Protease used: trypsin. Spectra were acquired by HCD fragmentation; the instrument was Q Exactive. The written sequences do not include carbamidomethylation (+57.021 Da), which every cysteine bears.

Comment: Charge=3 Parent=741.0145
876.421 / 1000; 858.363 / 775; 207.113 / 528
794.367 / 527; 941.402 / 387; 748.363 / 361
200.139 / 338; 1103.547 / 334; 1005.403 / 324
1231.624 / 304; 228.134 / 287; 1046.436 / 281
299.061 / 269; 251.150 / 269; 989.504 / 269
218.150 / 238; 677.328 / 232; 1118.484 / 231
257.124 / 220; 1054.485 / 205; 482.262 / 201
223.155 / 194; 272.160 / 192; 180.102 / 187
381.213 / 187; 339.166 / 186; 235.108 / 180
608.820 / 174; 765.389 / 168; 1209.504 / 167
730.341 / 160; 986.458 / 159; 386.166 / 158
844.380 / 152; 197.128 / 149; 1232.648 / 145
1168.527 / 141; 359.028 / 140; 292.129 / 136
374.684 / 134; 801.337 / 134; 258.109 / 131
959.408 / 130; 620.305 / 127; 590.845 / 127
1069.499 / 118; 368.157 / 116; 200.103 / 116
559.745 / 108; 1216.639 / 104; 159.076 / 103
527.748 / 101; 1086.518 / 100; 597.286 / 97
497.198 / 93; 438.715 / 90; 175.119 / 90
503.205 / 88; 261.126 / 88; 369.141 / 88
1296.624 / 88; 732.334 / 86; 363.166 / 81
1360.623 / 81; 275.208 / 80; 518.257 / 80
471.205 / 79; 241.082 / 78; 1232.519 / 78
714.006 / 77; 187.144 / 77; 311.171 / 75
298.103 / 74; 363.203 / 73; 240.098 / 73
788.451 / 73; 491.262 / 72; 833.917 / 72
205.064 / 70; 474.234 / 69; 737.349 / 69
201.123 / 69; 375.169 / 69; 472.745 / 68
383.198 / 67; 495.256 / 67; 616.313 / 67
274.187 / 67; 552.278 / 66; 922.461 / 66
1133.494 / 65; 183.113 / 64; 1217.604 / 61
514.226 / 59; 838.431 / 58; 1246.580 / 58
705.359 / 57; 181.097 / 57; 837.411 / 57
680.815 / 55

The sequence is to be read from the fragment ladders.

The 3+ precursor at m/z 741.0145 corresponds to a neutral mass of 2220.022 Da.

y series, read from the C-terminus, starting from water plus a proton (19.018):
y2 218.150: +199.132 = a gap consistent with A + K
y3 381.213: +163.063 = Y
y4 482.262: +101.049 = T
y5 597.286: +115.024 = D
y7 801.337: +204.051 = a gap consistent with G + M(+15.99)
y8 858.363: +57.026 = G
y9 1005.403: +147.040 = M(+15.99)
y10 1118.484: +113.081 = L/I
y11 1232.519: +114.035 = N
The last y ion falls 988.51 short of MH+, which corresponds to an unassigned stretch

b series, N-terminal residue first, counted from a proton (1.007):
b2 200.139: +199.132 = a gap consistent with A + K
b3 363.203: +163.064 = Y
b4 491.262: +128.059 = Q
b5 620.305: +129.043 = E
b6 677.328: +57.023 = G
b7 748.363: +71.035 = A
b8 876.421: +128.058 = Q
b9 989.504: +113.083 = L/I
b10 1103.547: +114.043 = N
b11 1216.639: +113.092 = L/I

Combined: {199.132}YQEGAQLNLM[Oxidation]G{204.051}DTY{199.132}. These steps give only the mass of each gap. Mass does not tell L from I, so L stands for either.

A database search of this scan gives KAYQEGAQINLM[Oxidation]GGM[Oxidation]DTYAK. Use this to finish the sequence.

199.132 Da is KA, whose residues add up to 199.132.
204.051 Da is GM[Oxidation], whose residues add up to 204.057.
199.132 Da is AK, whose residues add up to 199.132.
The whole peptide comes to 2220.019 Da, against 2220.022 measured.

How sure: 99%
Ions assigned: b2-NH3 183.113 | AQ internal 200.103 | b2 200.139 | y2-NH3 201.123 | M[Oxidation]G internal 205.064 | AY-CO internal 207.113 | y2 218.150 | IN internal 228.134 | AY internal 235.108 | QE-H2O internal 240.098 | GAQ internal 257.124 | QE internal 258.109 | LM[Oxidation] internal 261.126 | YQ internal 292.129 | b6++ 339.166 | AYQ internal 363.166 | b3 363.203 | b7++ 374.684 | NLM[Oxidation] internal 375.169 | y3 381.213 | QEGA internal 386.166 | b8++ 438.715 | y9-CH4SO++ 471.205 | b4-NH3 474.234 | y4 482.262 | b4 491.262 | b9++ 495.256 | y9++ 503.205 | y10-CH4SO++ 527.748 | b10++ 552.278 | y10++ 559.745 | y5 597.286 | b11++ 608.820 | b5 620.305 | b6 677.328 | y7-CH4SO 737.349 | b7 748.363 | y8-CH4SO 794.367 | y7 801.337 | y8 858.363 | b8 876.421 | y9-CH4SO 941.402 | b9 989.504 | y9 1005.403 | y10-CH4SO 1054.485 | b10-NH3 1086.518 | b10 1103.547 | y10 1118.484 | y11-CH4SO 1168.527 | b11 1216.639 | y11 1232.519